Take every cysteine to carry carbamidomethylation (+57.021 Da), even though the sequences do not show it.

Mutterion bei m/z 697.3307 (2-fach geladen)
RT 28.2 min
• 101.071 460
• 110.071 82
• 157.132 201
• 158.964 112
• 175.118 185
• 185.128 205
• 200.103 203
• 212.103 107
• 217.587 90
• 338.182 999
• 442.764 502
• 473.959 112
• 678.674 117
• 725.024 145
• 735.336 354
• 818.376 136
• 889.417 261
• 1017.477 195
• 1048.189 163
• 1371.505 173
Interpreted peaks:
175.118 y1
338.182 y2
735.336 y6
185.128 b2
818.376 y7-CH4SO
889.417 y8-CH4SO
1017.477 y9-CH4SO
157.132 a2
200.103 int AQ
212.103 int NP
101.071 Q immonium
Candidates:
1. LAQQAM[+15.9949]ANPDYR: 0.90
PTMs: oxidation on M6
Molecular formula: C58H92N18O20S
Calculated mass: 1392.6456 Da
Error: +0.9 ppm
Explained intensity: 69%
Backbone bonds with an ion: 4 of 11
Source protein: Soluble ligand binding domain-containing protein (HMPREF9195_00262, A0AA87NN48)
Position in protein: 34-45
Observed mass: 1392.647 Da
Residues whose order the peaks leave open: L1-A2, Q3-M6, A7-D10

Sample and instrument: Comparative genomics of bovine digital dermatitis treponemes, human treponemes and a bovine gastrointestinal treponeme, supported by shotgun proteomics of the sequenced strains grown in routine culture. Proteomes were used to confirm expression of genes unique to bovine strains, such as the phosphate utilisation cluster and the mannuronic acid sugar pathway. Experimental condition: material: cell pellet. Proteolytic enzyme: trypsin. The data come from Q Exactive.